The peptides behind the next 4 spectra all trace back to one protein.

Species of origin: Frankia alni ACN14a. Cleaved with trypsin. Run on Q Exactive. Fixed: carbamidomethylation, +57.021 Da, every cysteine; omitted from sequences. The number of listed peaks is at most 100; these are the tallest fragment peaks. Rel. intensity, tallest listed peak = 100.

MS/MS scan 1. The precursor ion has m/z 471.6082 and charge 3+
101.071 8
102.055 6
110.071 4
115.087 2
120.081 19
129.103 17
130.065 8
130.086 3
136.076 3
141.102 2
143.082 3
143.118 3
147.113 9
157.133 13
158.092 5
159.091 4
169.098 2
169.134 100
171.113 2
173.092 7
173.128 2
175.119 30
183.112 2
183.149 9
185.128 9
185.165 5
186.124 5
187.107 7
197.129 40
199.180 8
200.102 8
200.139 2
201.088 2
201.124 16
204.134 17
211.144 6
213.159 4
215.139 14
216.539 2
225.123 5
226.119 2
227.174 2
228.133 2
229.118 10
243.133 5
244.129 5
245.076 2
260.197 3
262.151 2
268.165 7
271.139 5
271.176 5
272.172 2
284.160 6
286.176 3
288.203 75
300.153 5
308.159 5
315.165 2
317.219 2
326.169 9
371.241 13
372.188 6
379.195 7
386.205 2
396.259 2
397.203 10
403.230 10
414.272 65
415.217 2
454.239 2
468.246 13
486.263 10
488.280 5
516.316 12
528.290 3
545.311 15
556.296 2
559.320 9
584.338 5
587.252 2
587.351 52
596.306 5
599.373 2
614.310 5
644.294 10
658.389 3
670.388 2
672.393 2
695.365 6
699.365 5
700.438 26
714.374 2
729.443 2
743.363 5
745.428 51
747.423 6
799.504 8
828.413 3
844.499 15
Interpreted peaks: {"immonium Q": 101.07, "a1": 102.06, "y1-NH3": 158.09, "y1": 175.12, "a2": 215.14, "b2-H2O": 225.12, "int(TAA-H2O)": 226.12, "b2": 243.13, "int(TAA)": 244.13, "int(LTA-H2O)": 268.17, "int(AAQ)": 271.14, "y2-NH3": 271.18, "int(LTA)": 286.18, "y2": 288.20, "b3-H2O": 326.17, "int(TAAQ)": 372.19, "y3-NH3": 386.21, "b4-H2O": 397.20, "y3": 403.23, "b4": 415.22, "b5-H2O": 468.25, "b5": 486.26, "y4": 516.32, "y5": 587.35, "b6-H2O": 596.31, "b6": 614.31, "b7-H2O": 695.37, "y6": 700.44, "y7": 799.50}
Sequence: ELTAAQVIALDIR
Confidence: very strong

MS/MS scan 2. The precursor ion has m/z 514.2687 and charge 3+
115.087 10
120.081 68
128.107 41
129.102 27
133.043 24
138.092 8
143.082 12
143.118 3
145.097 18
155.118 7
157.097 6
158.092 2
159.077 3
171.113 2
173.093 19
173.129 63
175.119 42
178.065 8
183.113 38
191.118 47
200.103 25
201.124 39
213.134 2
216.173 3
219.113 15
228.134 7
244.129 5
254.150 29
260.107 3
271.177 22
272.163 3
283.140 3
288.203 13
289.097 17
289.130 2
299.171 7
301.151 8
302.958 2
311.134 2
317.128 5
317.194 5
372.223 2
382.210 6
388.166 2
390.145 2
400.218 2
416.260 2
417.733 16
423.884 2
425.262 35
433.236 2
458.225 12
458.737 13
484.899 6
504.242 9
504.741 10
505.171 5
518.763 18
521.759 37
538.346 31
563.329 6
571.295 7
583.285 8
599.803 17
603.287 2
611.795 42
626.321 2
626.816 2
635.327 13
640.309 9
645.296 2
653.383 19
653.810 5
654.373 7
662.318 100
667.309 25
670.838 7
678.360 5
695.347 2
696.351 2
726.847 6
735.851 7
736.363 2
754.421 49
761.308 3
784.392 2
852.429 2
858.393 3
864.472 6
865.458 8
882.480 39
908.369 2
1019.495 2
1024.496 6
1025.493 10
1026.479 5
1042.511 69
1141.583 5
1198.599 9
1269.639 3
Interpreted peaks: {"int(AA-CO)": 115.09, "int(GV-CO)": 129.10, "immonium C(cam)": 133.04, "int(AA)": 143.08, "int(TA-CO)": 145.10, "int(GV)": 157.10, "y1-NH3": 158.09, "int(TA)": 173.09, "a2": 173.13, "y1": 175.12, "b2-H2O": 183.11, "int(AAG)": 200.10, "b2": 201.12, "y3++": 213.13, "int(AGV)": 228.13, "int(TAA)": 244.13, "b3-H2O": 254.15, "int(VC)": 260.11, "y2-NH3": 271.18, "b3": 272.16, "y2": 288.20, "int(CQ)": 289.10, "int(AAGV)": 299.17, "int(TAAG)": 301.15, "int(GVC)": 317.13, "a5": 372.22, "b5-H2O": 382.21, "int(VCQ)": 388.17, "int(CQT)": 390.15, "b5": 400.22, "y11+++": 423.88, "y3": 425.26, "int(QTDI)": 458.23, "int(CQTD)": 505.17, "y8++": 521.76, "y4": 538.35, "y9++": 571.30, "y10++": 599.80, "y11-H2O++": 626.32, "y11++": 635.33, "y12++": 670.84, "y6": 754.42, "y7-H2O": 864.47, "y7-NH3": 865.46, "y7": 882.48, "y8-H2O": 1024.50, "y8-NH3": 1025.49, "y8": 1042.51, "y9": 1141.58, "y10": 1198.60, "y11": 1269.64}
Sequence: VTAAGVCQTDIHIR
Confidence: very strong
Another precursor seems to contribute: AFTGESDRDFVAAR (3+, m/z 514.58): b2 219.11, y3 317.19, y4 416.26, y5 563.33, y6 678.36

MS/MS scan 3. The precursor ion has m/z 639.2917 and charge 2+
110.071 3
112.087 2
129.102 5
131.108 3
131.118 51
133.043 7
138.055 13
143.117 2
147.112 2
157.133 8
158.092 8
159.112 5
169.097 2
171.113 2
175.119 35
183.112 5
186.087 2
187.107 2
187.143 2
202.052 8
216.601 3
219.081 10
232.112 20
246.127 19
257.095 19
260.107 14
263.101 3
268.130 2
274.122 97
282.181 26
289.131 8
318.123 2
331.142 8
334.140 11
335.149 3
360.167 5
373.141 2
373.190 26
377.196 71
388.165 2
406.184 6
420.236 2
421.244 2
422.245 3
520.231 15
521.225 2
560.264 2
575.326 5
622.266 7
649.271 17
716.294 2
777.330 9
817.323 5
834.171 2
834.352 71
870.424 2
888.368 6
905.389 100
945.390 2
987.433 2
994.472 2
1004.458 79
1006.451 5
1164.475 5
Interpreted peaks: {"immonium R-NH3": 112.09, "immonium C(cam)": 133.04, "int(VA-CO)": 143.12, "y1-NH3": 158.09, "int(VA)": 171.11, "y1": 175.12, "int(GQ)": 186.09, "int(CV-CO)": 232.11, "a2": 246.13, "int(CV)": 260.11, "b2": 274.12, "y2-NH3": 318.12, "int(CVA)": 331.14, "y2": 335.15, "b3": 373.19, "int(CVAG)": 388.17, "y3": 406.18, "y4": 520.23, "y5": 649.27, "y6": 777.33, "y7-NH3": 817.32, "y7": 834.35, "y8-NH3": 888.37, "y8": 905.39, "y9-NH3": 987.43, "y9": 1004.46}
Sequence: LCVAGQENACR
Confidence: very strong

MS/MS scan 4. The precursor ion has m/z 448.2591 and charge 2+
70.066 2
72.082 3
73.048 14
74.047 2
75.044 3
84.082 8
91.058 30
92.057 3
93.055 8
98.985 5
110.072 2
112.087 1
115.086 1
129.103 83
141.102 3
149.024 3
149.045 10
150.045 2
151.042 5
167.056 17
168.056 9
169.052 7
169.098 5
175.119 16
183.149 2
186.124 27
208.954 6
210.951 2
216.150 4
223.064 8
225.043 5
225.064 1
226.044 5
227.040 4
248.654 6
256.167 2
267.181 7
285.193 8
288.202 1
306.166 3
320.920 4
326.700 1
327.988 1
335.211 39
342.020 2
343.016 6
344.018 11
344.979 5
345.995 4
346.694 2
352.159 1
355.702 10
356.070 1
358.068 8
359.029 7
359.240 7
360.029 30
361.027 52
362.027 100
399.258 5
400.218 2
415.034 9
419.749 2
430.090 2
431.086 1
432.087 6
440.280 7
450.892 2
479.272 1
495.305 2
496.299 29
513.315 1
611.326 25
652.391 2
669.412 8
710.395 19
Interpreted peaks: {"immonium V": 72.08, "immonium K-NH3": 84.08, "immonium H": 110.07, "immonium R-NH3": 112.09, "b2-NH3": 169.10, "y1": 175.12, "b2": 186.12, "y4++": 248.65, "b3-H2O": 267.18, "b3": 285.19, "y2": 288.20, "y5++": 306.17, "y6-H2O++": 346.69, "int(VDH)": 352.16, "y6++": 355.70, "y3": 359.24, "b4": 400.22, "y7++": 419.75, "y4-NH3": 479.27, "y4": 496.30, "y5": 611.33, "y6": 710.40}
Sequence: GKVDHALR
Confidence: very strong

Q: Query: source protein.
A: Oxidoreductase putative phenylacetaldehyde reductase and alcohol dehydrogenase domains (FRAAL2487, Q0RMW0).

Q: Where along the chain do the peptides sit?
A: VTAAGVCQTDIHIR (41-54), LCVAGQENACR (104-114), ELTAAQVIALDIR (201-213), GKVDHALR (222-229).

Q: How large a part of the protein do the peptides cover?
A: 46 of 361 residues (13%).